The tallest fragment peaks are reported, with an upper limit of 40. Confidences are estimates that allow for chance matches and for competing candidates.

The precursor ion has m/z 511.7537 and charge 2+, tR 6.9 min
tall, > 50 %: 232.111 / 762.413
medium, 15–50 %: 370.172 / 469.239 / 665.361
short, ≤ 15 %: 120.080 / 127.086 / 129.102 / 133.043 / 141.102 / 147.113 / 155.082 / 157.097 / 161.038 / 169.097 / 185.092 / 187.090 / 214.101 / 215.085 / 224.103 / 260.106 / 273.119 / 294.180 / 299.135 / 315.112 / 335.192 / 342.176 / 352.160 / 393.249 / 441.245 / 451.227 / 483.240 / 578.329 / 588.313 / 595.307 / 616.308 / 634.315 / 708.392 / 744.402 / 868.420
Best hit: GPC(+57.02)LPYTSK 90%
Molecular formula: C45H71N11O14S
Calculated mass: 1021.4903 Da
Matched intensity: 11%
Backbone bonds with an ion: 6 of 8
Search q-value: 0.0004
Marked peaks:
147.113	y1
335.192	y3
595.307	y5
708.392	y6
868.420	y7
483.240	y8(2+)
155.082	b2
315.112	b3
129.102	y1-18
127.086	a2
133.043	imm C(cam)

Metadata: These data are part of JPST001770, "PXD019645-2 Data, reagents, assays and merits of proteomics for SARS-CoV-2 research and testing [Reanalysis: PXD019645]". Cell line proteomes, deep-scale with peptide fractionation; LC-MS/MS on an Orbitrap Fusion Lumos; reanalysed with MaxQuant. The digest was prepared with trypsin. Note that the instrument was Orbitrap Fusion Lumos.